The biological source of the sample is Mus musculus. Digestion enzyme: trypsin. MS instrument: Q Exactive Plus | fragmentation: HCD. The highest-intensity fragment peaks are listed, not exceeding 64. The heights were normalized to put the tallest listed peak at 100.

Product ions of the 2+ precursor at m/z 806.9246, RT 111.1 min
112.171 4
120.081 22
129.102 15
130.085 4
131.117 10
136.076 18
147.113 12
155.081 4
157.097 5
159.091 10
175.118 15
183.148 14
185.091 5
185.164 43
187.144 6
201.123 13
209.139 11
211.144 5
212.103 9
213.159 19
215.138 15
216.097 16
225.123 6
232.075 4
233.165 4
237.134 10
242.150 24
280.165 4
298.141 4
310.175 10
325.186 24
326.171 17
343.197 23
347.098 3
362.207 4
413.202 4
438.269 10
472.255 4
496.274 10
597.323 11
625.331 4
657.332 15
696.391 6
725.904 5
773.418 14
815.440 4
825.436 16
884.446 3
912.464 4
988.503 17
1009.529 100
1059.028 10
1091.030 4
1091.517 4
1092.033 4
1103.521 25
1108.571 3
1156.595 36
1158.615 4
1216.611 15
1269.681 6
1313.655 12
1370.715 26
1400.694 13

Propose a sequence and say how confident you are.
VISPLDYEVTSVYK (confidence 99%)

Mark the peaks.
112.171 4 ?
120.081 22 ?
129.102 15 y1-H2O
130.085 4 y1-NH3
131.117 10 ?
136.076 18 imm Y
147.113 12 y1
155.081 4 ?
157.097 5 ?
159.091 10 ?
175.118 15 ?
183.148 14 ?
185.091 5 ?
185.164 43 a2
187.144 6 ?
201.123 13 ?
209.139 11 ?
211.144 5 ?
212.103 9 ?
213.159 19 b2
215.138 15 ?
216.097 16 ?
225.123 6 ?
232.075 4 ?
233.165 4 ?
237.134 10 ?
242.150 24 ?
280.165 4 ?
298.141 4 ?
310.175 10 y2
325.186 24 ?
326.171 17 int PLD
343.197 23 ?
347.098 3 ?
362.207 4 ?
413.202 4 int SPLD
438.269 10 ?
472.255 4 ?
496.274 10 y4
597.323 11 y5
625.331 4 ?
657.332 15 y11 2+
696.391 6 y6
725.904 5 ?
773.418 14 ?
815.440 4 ?
825.436 16 y7
884.446 3 ?
912.464 4 ?
988.503 17 y8
1009.529 100 ?
1059.028 10 ?
1091.030 4 ?
1091.517 4 ?
1092.033 4 ?
1103.521 25 y9
1108.571 3 ?
1156.595 36 ?
1158.615 4 ?
1216.611 15 y10
1269.681 6 ?
1313.655 12 y11
1370.715 26 ?
1400.694 13 y12
Apparently also in the isolation window: LQTLFPSTVSTVYR [z=2] - y1 = 175.12; b2 = 242.15; b3 = 343.20; y5 = 625.33; y9 = 1009.53; y10 = 1156.60; y11 = 1269.68